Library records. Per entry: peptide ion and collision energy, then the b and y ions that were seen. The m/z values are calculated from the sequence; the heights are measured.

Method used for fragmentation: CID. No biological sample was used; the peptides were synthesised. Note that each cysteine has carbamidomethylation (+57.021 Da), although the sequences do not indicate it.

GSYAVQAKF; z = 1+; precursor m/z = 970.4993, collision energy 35
294.18	3	y2
308.12	3	b3
365.22	6	y3
379.16	21	b4
478.23	28	b5
493.28	29	y4
592.35	17	y5
606.29	18	b6
663.38	13	y6
677.33	100	b7
805.42	18	b8
826.45	13	y7

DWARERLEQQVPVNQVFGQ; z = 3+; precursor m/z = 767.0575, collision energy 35
351.17	6	y3
450.23	2	y4
528.76	2	b8++
529.25	1	b4
578.29	1	y5
592.79	1	b9++
656.82	6	b10++
692.34	7	y6
706.36	100	b11++
804.42	19	b13++
861.44	7	b14++
888.46	58	y8
925.47	16	b15++
975.00	72	b16++
987.53	2	y9
999.53	1	y17++
1048.54	28	b17++
1077.05	30	b18++

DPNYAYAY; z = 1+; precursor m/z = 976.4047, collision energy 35
327.13	1	b3
490.19	7	b4
561.23	25	b5
650.28	4	y5
724.29	61	b6
764.33	2	y6
795.33	100	b7
861.38	11	y7

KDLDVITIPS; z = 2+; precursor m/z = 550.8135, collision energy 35
203.10	42	y2
316.19	3	y3
417.23	3	y4
498.29	4	b9++
530.32	10	y5
571.31	9	b5
684.39	11	b6
785.44	4	b7
898.52	100	b8

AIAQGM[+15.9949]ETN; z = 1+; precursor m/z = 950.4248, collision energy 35
567.21	19	y5
588.28	18	b6
695.27	54	y6
717.32	71	b7
766.30	100	y7
818.37	98	b8
879.39	6	y8

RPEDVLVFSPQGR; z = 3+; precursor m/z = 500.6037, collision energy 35
229.13	21	y4++
232.14	2	y2
272.65	14	y5++
346.18	47	y6++
355.70	14	b6++
360.20	4	y3
383.20	1	b3
395.71	14	y7++
405.23	66	b7++
452.26	4	y8++
457.25	72	y4
478.76	51	b8++
522.28	100	b9++
544.28	52	y5
559.30	3	y10++
570.81	1	b10++
597.30	14	b5
623.82	1	y11++
634.84	13	b11++
663.35	2	b12++
672.35	3	y12++
691.35	78	y6
710.38	56	b6
790.42	11	y7
809.45	42	b7
956.52	6	b8
1043.55	2	b9

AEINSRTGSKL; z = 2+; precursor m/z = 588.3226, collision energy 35
201.09	13	b2
260.20	3	y2
314.17	6	b3
347.23	1	y3
374.72	1	y7++
404.25	3	y4
428.21	4	b4
431.74	14	y8++
488.28	100	y9++
505.30	14	y5
515.25	3	b5
522.78	24	b10++
552.80	7	y10++
661.40	6	y6
671.35	13	b6
748.43	21	y7
772.39	4	b7
829.42	6	b8
862.47	26	y8
916.45	17	b9
975.56	10	y9
1044.54	3	b10